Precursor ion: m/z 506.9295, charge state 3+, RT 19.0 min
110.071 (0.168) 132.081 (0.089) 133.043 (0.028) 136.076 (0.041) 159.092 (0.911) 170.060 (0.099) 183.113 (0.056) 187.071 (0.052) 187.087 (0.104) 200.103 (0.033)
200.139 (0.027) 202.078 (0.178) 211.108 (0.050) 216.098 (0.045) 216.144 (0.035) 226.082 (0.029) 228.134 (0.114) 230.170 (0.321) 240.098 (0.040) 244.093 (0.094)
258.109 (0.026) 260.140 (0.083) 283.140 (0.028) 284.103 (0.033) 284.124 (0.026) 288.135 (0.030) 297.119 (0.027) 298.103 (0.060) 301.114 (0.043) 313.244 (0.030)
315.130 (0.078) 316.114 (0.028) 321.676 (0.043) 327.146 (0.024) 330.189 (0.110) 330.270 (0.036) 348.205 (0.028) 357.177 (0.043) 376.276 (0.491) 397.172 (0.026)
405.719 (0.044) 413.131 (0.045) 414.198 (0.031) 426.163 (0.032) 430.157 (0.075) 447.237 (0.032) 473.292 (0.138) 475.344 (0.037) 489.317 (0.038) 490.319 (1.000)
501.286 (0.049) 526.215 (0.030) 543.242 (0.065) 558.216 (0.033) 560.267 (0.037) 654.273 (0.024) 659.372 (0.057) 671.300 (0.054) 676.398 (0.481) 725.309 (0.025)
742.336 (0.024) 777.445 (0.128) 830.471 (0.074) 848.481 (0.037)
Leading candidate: INEGEQATWNK[TMT6plex] - 99%
Modified residues: a TMT 6/10/11-plex tag on K11
Elemental formula: C63[13C]4H104N17[15N]O22
Theoretical neutral mass: 1517.7677 Da
Bond coverage: 9 of 10
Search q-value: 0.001
Stretches of unproven order: I1-N2
Fragment annotation: imm. W 159.092 | internal EG 187.071 | internal QA 200.103 | a2 200.139 | b2-NH3 211.108 | internal NE-CO 216.098 | internal NE-H2O 226.082 | b2 228.134 | cleaved tag 230.170 | internal EQ-H2O 240.098 | internal NE 244.093 | internal EQ 258.109 | internal TW-CO 260.140 | internal TW 288.135 | internal GEQ-H2O 297.119 | internal EGE-H2O 298.103 | internal NEG 301.114 | internal GEQ 315.130 | internal EGE 316.114 | y3-NH3++ 330.189 | b3 357.177 | y1 376.276 | b4-NH3 397.172 | b4 414.198 | internal NEGE 430.157 | y2-NH3 473.292 | y2 490.319 | b5-NH3 526.215 | b5 543.242 | b6-NH3 654.273 | y3-NH3 659.372 | b6 671.300 | y3 676.398 | b7-NH3 725.309 | b7 742.336 | y4 777.445 | y5-H2O 830.471 | y5 848.481

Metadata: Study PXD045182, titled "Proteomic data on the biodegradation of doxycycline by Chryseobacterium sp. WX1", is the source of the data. Species: Chryseobacterium sp. P567. Conditions of this sample: strain: WX1; material: cells; time: 24 h; medium: doxycycline degradation medium. Proteins were digested with trypsin. Fragmentation was carried out by HCD, with Orbitrap Exploris 480 as the instrument.